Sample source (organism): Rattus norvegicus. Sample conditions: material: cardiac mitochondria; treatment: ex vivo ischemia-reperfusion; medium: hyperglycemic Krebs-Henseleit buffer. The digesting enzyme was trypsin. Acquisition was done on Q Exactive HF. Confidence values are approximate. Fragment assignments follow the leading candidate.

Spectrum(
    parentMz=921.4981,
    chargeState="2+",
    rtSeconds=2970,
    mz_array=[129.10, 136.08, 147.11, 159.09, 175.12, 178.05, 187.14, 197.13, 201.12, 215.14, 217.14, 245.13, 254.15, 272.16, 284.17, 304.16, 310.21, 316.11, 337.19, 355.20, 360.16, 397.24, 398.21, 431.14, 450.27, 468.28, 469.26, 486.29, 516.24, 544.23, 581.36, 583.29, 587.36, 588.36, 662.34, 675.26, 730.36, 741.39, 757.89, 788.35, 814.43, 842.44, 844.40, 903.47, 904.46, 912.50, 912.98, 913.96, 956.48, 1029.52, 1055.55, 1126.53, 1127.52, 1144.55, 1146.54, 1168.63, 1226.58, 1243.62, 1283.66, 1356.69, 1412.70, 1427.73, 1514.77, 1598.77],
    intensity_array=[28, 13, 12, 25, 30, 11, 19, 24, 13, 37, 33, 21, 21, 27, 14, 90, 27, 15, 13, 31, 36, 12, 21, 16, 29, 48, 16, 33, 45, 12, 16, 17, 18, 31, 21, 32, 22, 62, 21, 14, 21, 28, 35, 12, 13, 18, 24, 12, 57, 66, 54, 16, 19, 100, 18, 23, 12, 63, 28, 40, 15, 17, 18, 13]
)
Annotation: 147.11 [y1], 398.21 [y4], 469.26 [y5], 583.29 [y6], 730.36 [y7], 844.40 [y8], 1029.52 [y10], 1144.55 [y11], 1243.62 [y12], 1356.69 [y13], 1427.73 [y14], 1514.77 [y15], 757.89 [y15++], 814.43 [y16++], 215.14 [b2], 486.29 [b5], 129.10 [y1-H2O], 1126.53 [y11-H2O], 1127.52 [y11-NH3], 1226.58 [y12-NH3], 197.13 [b2-H2O], 310.21 [b3-H2O], 397.24 [b4-H2O], 468.28 [b5-H2O], 581.36 [b6-H2O], 187.14 [a2], 912.50 [p-H2O++], 912.98 [p-NH3++], 201.12 [internal-LS], 254.15 [internal-LSA-H2O], 272.16 [internal-LSA]
Interpretation: LTLSALVDGKNFNAGGHK, 99%
Calculated mass: 1840.9795 Da
Precursor error: +1.1 ppm
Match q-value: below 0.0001
Species: Rattus norvegicus
Order not fixed by the main ion series: L1-T2, G9-K10, G15-H17
Likely co-fragmented peptide: MLDAEDIVNTPKPDER, charge 2, m/z 921.95; its peaks: 175.12 [y1], 245.13 [b2], 304.16 [y2], 360.16 [b3], 516.24 [y4], 675.26 [b6], 741.39 [y6], 788.35 [b7], 842.44 [y7], 956.48 [y8], 1055.55 [y9], 1168.63 [y10], 1283.66 [y11], 1412.70 [y12], 1598.77 [y14]